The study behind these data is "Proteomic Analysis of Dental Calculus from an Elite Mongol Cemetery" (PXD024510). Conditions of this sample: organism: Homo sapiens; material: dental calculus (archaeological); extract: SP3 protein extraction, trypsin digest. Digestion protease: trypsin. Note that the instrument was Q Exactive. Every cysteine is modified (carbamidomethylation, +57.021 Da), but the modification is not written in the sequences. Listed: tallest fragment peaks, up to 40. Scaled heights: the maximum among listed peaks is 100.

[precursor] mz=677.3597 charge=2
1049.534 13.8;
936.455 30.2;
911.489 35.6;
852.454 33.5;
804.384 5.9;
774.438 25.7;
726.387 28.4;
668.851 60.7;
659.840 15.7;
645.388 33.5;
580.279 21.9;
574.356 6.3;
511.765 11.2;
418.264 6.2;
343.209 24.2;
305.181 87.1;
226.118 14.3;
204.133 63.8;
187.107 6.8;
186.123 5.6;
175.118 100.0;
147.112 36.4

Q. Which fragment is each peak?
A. 147.11 [y(1)], 204.13 [y(2)], 305.18 [y(3)], 418.26 [y(4)], 574.36 [y(6)], 645.39 [y(7)], 774.44 [y(8)], 911.49 [y(9)], 580.28 [b(5)], 936.46 [b(9)], 1049.53 [b(10)], 186.12 [y(2)-H2O], 187.11 [y(2)-NH3], 511.77 [y(10)-NH3²⁺]

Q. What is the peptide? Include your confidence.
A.
  LSNQHEAGVLTGK (prob. 99%)

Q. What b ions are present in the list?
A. b5, b9 and b10.

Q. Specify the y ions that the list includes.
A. y1, y2, y3, y4, y6, y7, y8 and y9.

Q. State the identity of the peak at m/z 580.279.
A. At m/z 580.279 the ion is b(5), which denotes the first 5 residues (LSNQH), charge 1+.